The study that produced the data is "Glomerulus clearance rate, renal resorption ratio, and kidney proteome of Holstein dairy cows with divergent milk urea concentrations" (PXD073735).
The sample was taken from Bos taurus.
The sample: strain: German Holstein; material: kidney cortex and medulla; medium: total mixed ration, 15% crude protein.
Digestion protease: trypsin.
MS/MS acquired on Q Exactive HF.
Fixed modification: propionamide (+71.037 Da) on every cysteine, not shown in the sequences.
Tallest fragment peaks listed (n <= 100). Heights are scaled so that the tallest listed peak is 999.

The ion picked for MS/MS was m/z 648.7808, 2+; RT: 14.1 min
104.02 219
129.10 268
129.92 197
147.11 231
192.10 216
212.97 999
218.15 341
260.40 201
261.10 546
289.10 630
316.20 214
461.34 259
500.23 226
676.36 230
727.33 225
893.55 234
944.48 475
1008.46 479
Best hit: NCGQM[Oxidation]SEIEAK
How sure: 90%
Modified residues: oxidation on M5
Precursor mass error: -1.2 ppm
Share of listed intensity explained: 52%
Cleavages seen: 4 of 10
Source protein: Talin 1 (TLN1, A0AAA9RW41)
Species: Bos taurus
Precursor neutral mass: 1295.547 Da
Stretches of unproven order: N1-C2, G3-M5, S6-E9
What each peak is:
y1-H2O: 129.10
y1: 147.11
y2: 218.15
a2: 261.10
b2: 289.10
y6: 676.36
y9-CH4SO: 944.48
y9: 1008.46